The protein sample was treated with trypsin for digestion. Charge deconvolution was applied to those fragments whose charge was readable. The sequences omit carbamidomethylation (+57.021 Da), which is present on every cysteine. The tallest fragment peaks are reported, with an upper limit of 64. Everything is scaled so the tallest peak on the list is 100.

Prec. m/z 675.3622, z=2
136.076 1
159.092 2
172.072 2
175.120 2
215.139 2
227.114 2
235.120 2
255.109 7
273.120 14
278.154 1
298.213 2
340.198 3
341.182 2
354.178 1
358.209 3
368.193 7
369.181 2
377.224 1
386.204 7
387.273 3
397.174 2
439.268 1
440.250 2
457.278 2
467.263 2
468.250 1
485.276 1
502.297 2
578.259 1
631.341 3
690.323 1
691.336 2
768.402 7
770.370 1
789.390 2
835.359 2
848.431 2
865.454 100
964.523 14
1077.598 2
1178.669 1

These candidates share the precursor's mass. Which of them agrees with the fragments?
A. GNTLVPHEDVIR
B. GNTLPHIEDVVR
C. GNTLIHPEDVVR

A, i.e. GNTLVPHEDVIR. The b and y ion matches total 13 for A, 7 for B and 7 for C.

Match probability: 99%
Annotated peaks: b2 = 172.072, y1 = 175.120, TL internal = 215.139, PH internal = 235.120, b3-18 = 255.109, b3 = 273.120, a4 = 358.209, b4-18 = 368.193, b4-17 = 369.181, b4 = 386.204, y3 = 387.273, a5 = 457.278, b5-18 = 467.263, b5-17 = 468.250, b5 = 485.276, y4 = 502.297, PHEDV internal = 578.259, y5 = 631.341, y6 = 768.402, b8 = 848.431, y7 = 865.454, y8 = 964.523, y9 = 1077.598